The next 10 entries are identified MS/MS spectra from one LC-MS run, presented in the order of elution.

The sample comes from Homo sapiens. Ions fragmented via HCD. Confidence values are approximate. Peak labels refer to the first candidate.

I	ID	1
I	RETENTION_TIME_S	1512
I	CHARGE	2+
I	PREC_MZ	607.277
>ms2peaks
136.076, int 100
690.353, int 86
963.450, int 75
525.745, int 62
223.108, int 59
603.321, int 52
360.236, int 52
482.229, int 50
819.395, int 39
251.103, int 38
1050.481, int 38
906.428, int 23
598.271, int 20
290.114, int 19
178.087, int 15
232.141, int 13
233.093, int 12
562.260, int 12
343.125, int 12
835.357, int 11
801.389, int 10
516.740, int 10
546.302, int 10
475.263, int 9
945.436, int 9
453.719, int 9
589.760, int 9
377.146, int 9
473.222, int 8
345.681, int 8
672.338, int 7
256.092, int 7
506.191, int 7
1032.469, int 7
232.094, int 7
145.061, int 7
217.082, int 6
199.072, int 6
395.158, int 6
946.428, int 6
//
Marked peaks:
360.24	y3
475.26	y4
546.30	y5
603.32	y6
690.35	y7
345.68	y7++
819.40	y8
906.43	y9
453.72	y9++
963.45	y10
482.23	y10++
1050.48	y11
525.75	y11++
251.10	b2
395.16	b4
672.34	y7-H2O
801.39	y8-H2O
945.44	y10-H2O
946.43	y10-NH3
473.22	y10-H2O++
1032.47	y11-H2O
516.74	y11-H2O++
233.09	b2-H2O
290.11	b3-H2O
377.15	b4-H2O
506.19	b5-H2O
223.11	a2
598.27	parent-H2O++
145.06	internal SG
199.07	internal SE-H2O
217.08	internal SE
232.09	internal SGS
136.08	imm(Y)
Candidates:
#1 YSGSESGADGRK | confident, 99%
Order not fixed by the main ion series: G10-K12

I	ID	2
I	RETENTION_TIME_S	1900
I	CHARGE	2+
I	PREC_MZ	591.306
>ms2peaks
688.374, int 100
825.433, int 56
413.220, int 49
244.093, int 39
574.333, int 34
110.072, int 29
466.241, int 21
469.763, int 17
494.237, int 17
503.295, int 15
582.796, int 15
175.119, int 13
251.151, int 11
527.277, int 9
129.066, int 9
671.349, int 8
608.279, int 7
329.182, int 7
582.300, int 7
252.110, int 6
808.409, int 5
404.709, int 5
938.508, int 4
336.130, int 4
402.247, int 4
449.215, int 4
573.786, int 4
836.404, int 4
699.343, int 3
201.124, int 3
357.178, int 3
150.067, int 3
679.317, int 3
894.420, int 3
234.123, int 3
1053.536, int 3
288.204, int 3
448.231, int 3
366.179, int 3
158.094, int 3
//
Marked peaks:
175.12	y1
288.20	y2
402.25	y3
503.30	y4
574.33	y5
688.37	y6
825.43	y7
413.22	y7++
469.76	y8++
1053.54	y9
527.28	y9++
129.07	b2
244.09	b3
357.18	b4
494.24	b5
608.28	b6
679.32	b7
158.09	y1-NH3
671.35	y6-NH3
808.41	y7-NH3
404.71	y7-NH3++
329.18	a4
466.24	a5
582.30	parent-H2O++
582.80	parent-NH3++
251.15	internal LH
252.11	internal HN
366.18	internal DLH
110.07	imm(H)
Candidates:
#1 GADLHNATNLR | confident, 99%
Order not fixed by the main ion series: G1-A2

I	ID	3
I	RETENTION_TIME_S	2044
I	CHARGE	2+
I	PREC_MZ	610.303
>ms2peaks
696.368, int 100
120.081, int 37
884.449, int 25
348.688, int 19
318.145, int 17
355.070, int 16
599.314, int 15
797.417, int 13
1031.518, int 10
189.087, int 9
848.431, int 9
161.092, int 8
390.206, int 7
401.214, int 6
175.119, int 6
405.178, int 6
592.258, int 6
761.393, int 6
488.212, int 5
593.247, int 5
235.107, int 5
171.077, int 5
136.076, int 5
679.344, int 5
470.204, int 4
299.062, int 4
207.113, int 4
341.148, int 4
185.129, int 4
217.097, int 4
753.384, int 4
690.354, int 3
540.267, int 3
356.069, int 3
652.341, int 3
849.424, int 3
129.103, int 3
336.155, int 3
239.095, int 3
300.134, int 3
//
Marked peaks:
175.12	y1
401.21	y3
599.31	y5
696.37	y6
348.69	y6++
797.42	y7
884.45	y8
1031.52	y9
189.09	b2
336.16	b3
679.34	y6-NH3
390.21	y7-H2O++
171.08	b2-H2O
318.15	b3-H2O
405.18	b4-H2O
161.09	a2
207.11	internal SF-CO
217.10	internal SF-H2O
235.11	internal SF
120.08	imm(F)
Candidates:
#1 TSFSTPPTPER | confident, 99%
Order not fixed by the main ion series: T1-S2, P7-T8, P9-E10

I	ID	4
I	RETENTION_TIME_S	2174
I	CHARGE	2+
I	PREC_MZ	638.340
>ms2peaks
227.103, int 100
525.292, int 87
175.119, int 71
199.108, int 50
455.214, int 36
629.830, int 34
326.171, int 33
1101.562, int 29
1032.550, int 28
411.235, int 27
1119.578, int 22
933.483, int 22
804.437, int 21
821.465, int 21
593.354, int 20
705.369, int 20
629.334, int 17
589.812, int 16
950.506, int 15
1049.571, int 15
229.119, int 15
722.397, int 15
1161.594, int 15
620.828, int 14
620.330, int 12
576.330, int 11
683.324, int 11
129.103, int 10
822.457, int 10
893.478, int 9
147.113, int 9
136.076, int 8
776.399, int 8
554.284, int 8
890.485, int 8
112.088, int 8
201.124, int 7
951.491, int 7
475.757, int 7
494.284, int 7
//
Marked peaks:
175.12	y1
494.28	y3
593.35	y4
722.40	y5
821.47	y6
411.24	y6++
950.51	y7
475.76	y7++
1049.57	y8
525.29	y8++
589.81	y9++
227.10	b2
326.17	b3
455.21	b4
554.28	b5
683.32	b6
1101.56	b9
576.33	y4-NH3
705.37	y5-NH3
804.44	y6-NH3
933.48	y7-NH3
1032.55	y8-NH3
1161.59	y9-NH3
199.11	a2
629.33	parent-H2O++
629.83	parent-NH3++
201.12	internal EV-CO
229.12	internal EV
112.09	imm(R-NH3)
136.08	imm(Y)
Candidates:
#1 PEVEVEVYRR | confident, 99%
Order not fixed by the main ion series: Y8-R9

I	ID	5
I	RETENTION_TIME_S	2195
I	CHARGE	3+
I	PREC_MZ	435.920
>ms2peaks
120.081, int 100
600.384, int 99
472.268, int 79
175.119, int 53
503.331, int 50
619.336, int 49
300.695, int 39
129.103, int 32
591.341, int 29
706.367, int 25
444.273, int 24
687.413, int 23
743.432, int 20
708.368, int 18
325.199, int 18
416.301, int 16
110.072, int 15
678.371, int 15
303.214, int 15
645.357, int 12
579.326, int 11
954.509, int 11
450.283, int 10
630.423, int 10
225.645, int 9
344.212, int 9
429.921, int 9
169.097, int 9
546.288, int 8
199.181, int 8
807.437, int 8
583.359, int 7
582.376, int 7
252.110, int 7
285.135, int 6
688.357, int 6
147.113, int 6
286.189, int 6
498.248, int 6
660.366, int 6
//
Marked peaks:
175.12	y1
303.21	y2
416.30	y3
503.33	y4
600.38	y5
300.70	y5++
687.41	y6
344.21	y6++
325.20	b3
472.27	b4
619.34	b5
706.37	b6
286.19	y2-NH3
582.38	y5-H2O
583.36	y5-NH3
688.36	b6-H2O
444.27	a4
591.34	a5
678.37	a6
429.92	parent-H2O+++
169.10	internal PA
120.08	imm(F)
Candidates:
#1 RPAFFSPSLKR | confident, 99%
Order not fixed by the main ion series: R1-A3

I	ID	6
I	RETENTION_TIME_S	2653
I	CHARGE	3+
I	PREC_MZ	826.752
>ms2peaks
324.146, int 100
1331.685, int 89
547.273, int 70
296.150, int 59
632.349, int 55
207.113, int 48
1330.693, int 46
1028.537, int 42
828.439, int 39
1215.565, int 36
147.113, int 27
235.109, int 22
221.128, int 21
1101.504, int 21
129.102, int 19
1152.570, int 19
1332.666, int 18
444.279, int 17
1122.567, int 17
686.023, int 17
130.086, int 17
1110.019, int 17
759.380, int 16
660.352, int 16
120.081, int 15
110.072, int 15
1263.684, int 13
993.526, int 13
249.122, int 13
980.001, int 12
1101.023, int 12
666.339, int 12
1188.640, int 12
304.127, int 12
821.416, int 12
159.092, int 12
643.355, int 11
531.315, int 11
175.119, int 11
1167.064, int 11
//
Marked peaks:
147.11	y1
444.28	y4
531.32	y5
993.53	y9
1263.68	y11
632.35	y11++
980.00	y17++
1028.54	y18++
1122.57	y20++
235.11	b2
1215.57	b11
1110.02	b20++
129.10	y1-H2O
130.09	y1-NH3
304.13	b3-H2O
1101.02	b20-H2O++
1101.50	b20-NH3++
207.11	a2
120.08	imm(F)
Candidates:
#1 SFSTPPTPERN[Deamidated]NRPAFFSPSLK | fairly confident, 85%
Order not fixed by the main ion series: S1-F2, S3-T4, P6-N11, N12-R13, P14-F17, P19-S20

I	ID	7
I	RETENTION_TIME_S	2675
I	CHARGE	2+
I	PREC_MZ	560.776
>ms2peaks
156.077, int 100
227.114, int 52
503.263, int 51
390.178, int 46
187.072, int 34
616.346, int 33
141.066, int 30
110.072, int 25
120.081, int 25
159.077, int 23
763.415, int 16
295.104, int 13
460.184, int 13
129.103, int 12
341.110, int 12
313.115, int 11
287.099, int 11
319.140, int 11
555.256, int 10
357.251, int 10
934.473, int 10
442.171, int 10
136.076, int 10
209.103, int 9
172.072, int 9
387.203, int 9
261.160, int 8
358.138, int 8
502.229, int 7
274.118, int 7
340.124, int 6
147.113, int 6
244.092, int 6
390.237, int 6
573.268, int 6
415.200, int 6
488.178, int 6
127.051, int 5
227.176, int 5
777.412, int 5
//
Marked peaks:
156.08	y1
227.11	y2
390.18	y3
503.26	y4
616.35	y5
763.42	y6
934.47	y8
187.07	b2
244.09	b3
358.14	b4
209.10	y2-H2O
340.12	b4-H2O
341.11	b4-NH3
488.18	b5-NH3
159.08	a2
172.07	internal GN
227.18	internal LL
261.16	internal FL
287.10	internal DGN
319.14	internal GNF
390.24	internal LLY
110.07	imm(H)
120.08	imm(F)
136.08	imm(Y)
Candidates:
#1 ADGNFLLYAH | confident, 99%
Order not fixed by the main ion series: A1-D2

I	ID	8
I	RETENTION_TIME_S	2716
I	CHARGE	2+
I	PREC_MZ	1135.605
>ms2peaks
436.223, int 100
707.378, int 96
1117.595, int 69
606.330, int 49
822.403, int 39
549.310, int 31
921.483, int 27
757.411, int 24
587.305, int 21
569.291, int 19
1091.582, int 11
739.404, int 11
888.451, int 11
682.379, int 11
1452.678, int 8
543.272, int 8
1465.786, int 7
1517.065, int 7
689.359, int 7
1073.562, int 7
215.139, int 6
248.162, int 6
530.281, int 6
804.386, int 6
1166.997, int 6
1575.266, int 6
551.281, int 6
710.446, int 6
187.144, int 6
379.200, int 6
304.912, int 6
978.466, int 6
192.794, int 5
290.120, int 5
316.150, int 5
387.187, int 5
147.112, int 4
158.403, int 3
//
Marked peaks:
147.11	y1
248.16	y2
379.20	y3
436.22	y4
549.31	y5
606.33	y6
707.38	y7
689.36	y7-H2O
804.39	y8-NH3
1117.60	y11-NH3
187.14	internal LT-CO
215.14	internal LT
290.12	internal GMT
Candidates:
#1 [Carbamyl]-IPNPREC[Carbamidomethyl]ILTLVNTGIGMTK | fairly confident, 90%
Order not fixed by the main ion series: I1-N13

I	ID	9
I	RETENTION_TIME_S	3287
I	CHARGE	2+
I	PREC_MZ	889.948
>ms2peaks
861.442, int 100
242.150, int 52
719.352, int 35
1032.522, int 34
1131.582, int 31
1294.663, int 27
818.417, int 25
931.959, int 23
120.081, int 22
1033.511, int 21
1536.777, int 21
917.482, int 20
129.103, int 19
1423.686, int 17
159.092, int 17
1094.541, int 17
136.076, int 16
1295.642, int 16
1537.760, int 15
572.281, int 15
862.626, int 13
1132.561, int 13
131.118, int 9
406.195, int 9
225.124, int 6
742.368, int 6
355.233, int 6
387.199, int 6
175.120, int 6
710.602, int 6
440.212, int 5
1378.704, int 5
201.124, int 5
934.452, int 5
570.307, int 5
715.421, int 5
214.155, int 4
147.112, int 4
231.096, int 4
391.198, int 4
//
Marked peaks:
231.10	y2
387.20	y3
572.28	y5
719.35	y6
818.42	y7
917.48	y8
1032.52	y9
1131.58	y10
1294.66	y11
1423.69	y12
1536.78	y13
242.15	b2
355.23	b3
861.44	b7
225.12	b2-NH3
214.16	a2
406.20	internal LEY
120.08	imm(F)
136.08	imm(Y)
Candidates:
#1 LQLEYVDVVFANRPD as its M+1 isotope | fairly confident, 90%
Order not fixed by the main ion series: L1-Q2, A11-N12, P14-D15

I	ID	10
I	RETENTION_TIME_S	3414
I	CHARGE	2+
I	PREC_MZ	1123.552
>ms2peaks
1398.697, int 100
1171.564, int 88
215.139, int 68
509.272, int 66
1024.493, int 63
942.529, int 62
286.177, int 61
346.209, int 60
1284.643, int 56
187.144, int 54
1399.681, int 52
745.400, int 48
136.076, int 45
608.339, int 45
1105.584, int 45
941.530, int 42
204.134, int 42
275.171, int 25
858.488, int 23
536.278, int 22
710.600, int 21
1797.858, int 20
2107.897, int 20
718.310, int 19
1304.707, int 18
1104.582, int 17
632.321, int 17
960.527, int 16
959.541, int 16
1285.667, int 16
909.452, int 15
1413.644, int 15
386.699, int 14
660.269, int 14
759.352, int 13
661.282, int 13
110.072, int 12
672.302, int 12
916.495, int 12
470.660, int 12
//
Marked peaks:
204.13	y2
275.17	y3
346.21	y4
509.27	y5
608.34	y6
1024.49	y10
1171.56	y11
1284.64	y12
1398.70	y13
1797.86	y17
215.14	b2
286.18	b3
661.28	b6-NH3
718.31	b7-NH3
187.14	a2
136.08	imm(Y)
Candidates:
#1 TLAYDNGINLFDTAEVYAAGK | confident, 99%
Order not fixed by the main ion series: T1-L2, D5-I8, D12-E15, G20-K21